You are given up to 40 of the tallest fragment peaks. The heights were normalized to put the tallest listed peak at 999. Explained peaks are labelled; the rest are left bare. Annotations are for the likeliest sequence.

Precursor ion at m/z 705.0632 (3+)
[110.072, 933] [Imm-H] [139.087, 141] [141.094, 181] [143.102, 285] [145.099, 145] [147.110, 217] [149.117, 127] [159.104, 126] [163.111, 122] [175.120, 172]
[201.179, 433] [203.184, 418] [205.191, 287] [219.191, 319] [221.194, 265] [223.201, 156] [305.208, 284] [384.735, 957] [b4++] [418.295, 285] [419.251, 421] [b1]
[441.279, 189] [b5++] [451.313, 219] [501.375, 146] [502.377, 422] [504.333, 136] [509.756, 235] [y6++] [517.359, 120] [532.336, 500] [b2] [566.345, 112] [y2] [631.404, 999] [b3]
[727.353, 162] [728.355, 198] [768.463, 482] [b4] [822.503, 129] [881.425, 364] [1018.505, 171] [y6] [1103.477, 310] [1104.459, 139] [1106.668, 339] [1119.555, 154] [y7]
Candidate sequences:
1) [iTRAQ8plex]-NLVHIITHGEEK[iTRAQ8plex]D: 99%
Modified residues: an iTRAQ 8-plex tag on the N-terminus and an iTRAQ 8-plex tag on K12; Formula: C79[13C]14H153N25[15N]2O28; Calculated monoisotopic mass: 2112.1789 Da; Precursor error: -5.3 ppm; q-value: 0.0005; Order not fixed by the main ion series: H8-E11, K12-D13

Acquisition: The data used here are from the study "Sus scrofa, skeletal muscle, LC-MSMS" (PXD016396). Derived from Sus scrofa domesticus. The sample: run type: fraction series; strain: Duroc x Landrace x Large White crossbred; material: longissimus dorsi skeletal muscle; multiplexed diets: control (1.31% lysine), lysine deficiency (0.83% lysine), lysine rescue, pooled reference; fraction: 14. Peptides were produced with trypsin as the protease. Fragmentation by HCD; spectra measured on Orbitrap Fusion.